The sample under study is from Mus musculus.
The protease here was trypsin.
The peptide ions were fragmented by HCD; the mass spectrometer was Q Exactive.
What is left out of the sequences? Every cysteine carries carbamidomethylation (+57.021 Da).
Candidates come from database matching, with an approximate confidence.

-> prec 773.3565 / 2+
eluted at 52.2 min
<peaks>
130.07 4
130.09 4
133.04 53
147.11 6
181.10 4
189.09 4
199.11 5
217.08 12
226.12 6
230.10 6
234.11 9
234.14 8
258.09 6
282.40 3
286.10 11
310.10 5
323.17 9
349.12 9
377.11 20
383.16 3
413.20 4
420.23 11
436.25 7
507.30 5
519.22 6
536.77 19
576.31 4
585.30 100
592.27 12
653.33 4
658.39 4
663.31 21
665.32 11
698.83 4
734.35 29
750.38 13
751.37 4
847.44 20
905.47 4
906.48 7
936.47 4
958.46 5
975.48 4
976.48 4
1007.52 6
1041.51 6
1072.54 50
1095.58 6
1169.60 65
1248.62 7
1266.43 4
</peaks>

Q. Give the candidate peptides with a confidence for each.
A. TDCPPQLAAGDWSK [0.99]

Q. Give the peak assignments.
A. y1 at 147.11; y2 at 234.14; y3 at 420.23; y5 at 592.27; y6 at 663.31; y7 at 734.35; y8 at 847.44; y9 at 975.48; y10 at 1072.54; y10^2 at 536.77; y11 at 1169.60; y11^2 at 585.30; y12^2 at 665.32; b2 at 217.08; b3 at 377.11; y1-NH3 at 130.09; y9-NH3 at 958.46; a2 at 189.09; a3 at 349.12; int PQ at 226.12; int CP-CO at 230.10; int CP at 258.09; int PPQ at 323.17; int PPQL at 436.25; int PPQLA at 507.30; immonium C(cam) at 133.04; y9 iso1 at 976.48

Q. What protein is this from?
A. ADAMTS-like 3 (Adamtsl3, G3UXC7), residues 830 to 843.

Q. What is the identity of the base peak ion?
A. The identity of the m/z 585.30 peak is y11^2: the last 11 residues (PPQLAAGDWSK), charge 2+.